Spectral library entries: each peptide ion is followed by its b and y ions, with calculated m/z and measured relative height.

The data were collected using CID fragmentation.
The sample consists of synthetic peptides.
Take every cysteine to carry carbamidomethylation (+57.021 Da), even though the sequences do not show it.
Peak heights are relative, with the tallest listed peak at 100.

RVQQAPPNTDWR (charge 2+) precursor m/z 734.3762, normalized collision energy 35
361.20 | 78% = y_2
512.29 | 2% = b_4
577.27 | 1% = y_4
583.33 | 11% = b_5
647.32 | 1% = b_11(2+)
680.38 | 2% = b_6
691.32 | 2% = y_5
885.42 | 6% = y_7
891.48 | 2% = b_8
956.46 | 2% = y_8
1107.55 | 100% = b_10
1293.63 | 2% = b_11
1311.64 | 2% = y_11

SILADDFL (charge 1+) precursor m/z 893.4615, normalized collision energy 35
314.21 | 2% = b_3
385.24 | 4% = b_4
500.27 | 4% = b_5
509.22 | 3% = y_4
580.26 | 23% = y_5
615.30 | 36% = b_6
693.35 | 34% = y_6
762.37 | 100% = b_7

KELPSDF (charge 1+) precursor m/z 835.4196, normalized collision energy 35
258.14 | 4% = b_2
281.11 | 3% = y_2
368.15 | 4% = y_3
371.23 | 30% = b_3
465.20 | 100% = y_4
468.28 | 3% = b_4
555.31 | 5% = b_5
578.28 | 48% = y_5
670.34 | 69% = b_6
707.32 | 2% = y_6

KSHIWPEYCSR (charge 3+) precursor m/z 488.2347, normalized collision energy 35
175.12 | 3% = y_1
262.15 | 3% = y_2
293.13 | 4% = y_4(2+)
326.68 | 30% = b_5(2+)
353.19 | 4% = b_3
375.21 | 6% = b_6(2+)
406.17 | 100% = y_6(2+)
422.18 | 10% = y_3
439.73 | 18% = b_7(2+)
466.28 | 16% = b_4
499.21 | 10% = y_7(2+)
521.26 | 7% = b_8(2+)
555.76 | 2% = y_8(2+)
585.24 | 21% = y_4
601.28 | 2% = b_9(2+)
624.28 | 3% = y_9(2+)
652.36 | 39% = b_5
667.80 | 3% = y_10(2+)
714.29 | 8% = y_5
811.34 | 31% = y_6
878.45 | 2% = b_7

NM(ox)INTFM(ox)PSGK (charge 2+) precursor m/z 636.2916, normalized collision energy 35
204.13 | 4% = y_2
262.09 | 42% = b_2
291.17 | 3% = y_3
375.17 | 22% = b_3
388.22 | 100% = y_4
489.21 | 12% = b_4
505.75 | 2% = y_9(2+)
535.25 | 29% = y_5
579.27 | 17% = y_10(2+)
590.26 | 13% = b_5
682.32 | 29% = y_6
737.33 | 8% = b_6
783.37 | 33% = y_7
884.36 | 51% = b_7
897.41 | 94% = y_8
1010.50 | 93% = y_9
1068.45 | 6% = b_9
1125.47 | 3% = b_10

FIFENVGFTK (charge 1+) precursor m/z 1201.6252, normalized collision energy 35
395.23 | 9% = y_3
408.23 | 5% = b_3
452.25 | 85% = y_4
537.27 | 8% = b_4
551.32 | 60% = y_5
651.31 | 14% = b_5
665.36 | 84% = y_6
750.38 | 37% = b_6
794.40 | 37% = y_7
807.40 | 19% = b_7
941.47 | 100% = y_8
954.47 | 30% = b_8
1054.56 | 7% = y_9
1055.52 | 21% = b_9

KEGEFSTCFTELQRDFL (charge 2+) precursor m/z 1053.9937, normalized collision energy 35
444.21 | 4% = b_4
550.30 | 15% = y_4
591.28 | 6% = b_5
678.31 | 22% = b_6
779.36 | 6% = b_7
791.44 | 35% = y_6
832.39 | 1% = y_13(2+)
857.40 | 18% = b_14(2+)
896.91 | 2% = y_14(2+)
914.91 | 100% = b_15(2+)
920.48 | 19% = y_7
925.42 | 4% = y_15(2+)
939.39 | 6% = b_8
988.45 | 47% = b_16(2+)
989.95 | 16% = y_16(2+)
1021.53 | 28% = y_8
1086.46 | 6% = b_9
1168.60 | 22% = y_9
1187.50 | 7% = b_10
1316.55 | 15% = b_11
1328.63 | 23% = y_10
1429.68 | 30% = y_11
1516.71 | 28% = y_12
1557.69 | 7% = b_13
1663.78 | 17% = y_13
1792.82 | 2% = y_14
1849.84 | 13% = y_15
1978.89 | 4% = y_16

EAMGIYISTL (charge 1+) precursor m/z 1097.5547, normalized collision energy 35
389.15 | 1% = b_4
502.23 | 11% = b_5
596.33 | 28% = y_5
665.30 | 45% = b_6
709.41 | 2% = y_6
766.43 | 8% = y_7
778.38 | 100% = b_7
865.41 | 28% = b_8
897.48 | 17% = y_8
966.46 | 66% = b_9